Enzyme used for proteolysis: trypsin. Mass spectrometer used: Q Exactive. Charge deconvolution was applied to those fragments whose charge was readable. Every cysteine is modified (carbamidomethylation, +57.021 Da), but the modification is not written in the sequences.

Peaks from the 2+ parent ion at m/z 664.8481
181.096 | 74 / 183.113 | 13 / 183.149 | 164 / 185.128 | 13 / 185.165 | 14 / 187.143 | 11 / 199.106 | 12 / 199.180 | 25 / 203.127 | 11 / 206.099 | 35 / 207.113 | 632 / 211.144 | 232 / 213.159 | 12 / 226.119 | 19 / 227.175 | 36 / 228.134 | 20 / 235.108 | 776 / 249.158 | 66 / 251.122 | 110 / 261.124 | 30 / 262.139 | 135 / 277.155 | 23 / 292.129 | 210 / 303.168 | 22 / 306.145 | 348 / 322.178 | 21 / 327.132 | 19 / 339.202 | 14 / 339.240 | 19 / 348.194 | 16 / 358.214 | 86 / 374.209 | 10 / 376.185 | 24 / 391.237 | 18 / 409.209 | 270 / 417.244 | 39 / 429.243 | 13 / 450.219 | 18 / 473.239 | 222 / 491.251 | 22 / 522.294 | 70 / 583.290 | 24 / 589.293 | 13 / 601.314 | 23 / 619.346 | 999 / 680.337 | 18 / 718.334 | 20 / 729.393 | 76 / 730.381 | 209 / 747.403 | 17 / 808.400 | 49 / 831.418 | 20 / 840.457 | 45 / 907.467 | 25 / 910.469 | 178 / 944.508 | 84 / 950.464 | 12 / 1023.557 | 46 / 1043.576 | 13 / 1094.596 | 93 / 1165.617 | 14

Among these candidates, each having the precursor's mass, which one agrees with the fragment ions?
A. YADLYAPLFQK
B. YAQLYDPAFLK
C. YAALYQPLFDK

Answer: C
b and y ions that find a matching peak: 4 for A, 3 for B and 12 for C.

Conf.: 0.99
Ions assigned: 262.139 (y2) | 409.209 (y3) | 522.294 (y4) | 619.346 (y5) | 747.403 (y6) | 374.209 (y6^2+) | 910.469 (y7) | 1023.557 (y8) | 1094.596 (y9) | 1165.617 (y10) | 235.108 (b2) | 306.145 (b3) | 729.393 (y6-H2O) | 730.381 (y6-NH3) | 207.113 (a2) | 183.149 (PL-CO internal) | 185.128 (AL internal) | 211.144 (PL internal) | 226.119 (QP internal) | 249.158 (LY-CO internal) | 277.155 (LY internal) | 292.129 (YQ internal) | 339.202 (QPL internal) | 348.194 (ALY internal) | 358.214 (PLF internal) | 376.185 (LFD internal) | 473.239 (PLFD internal)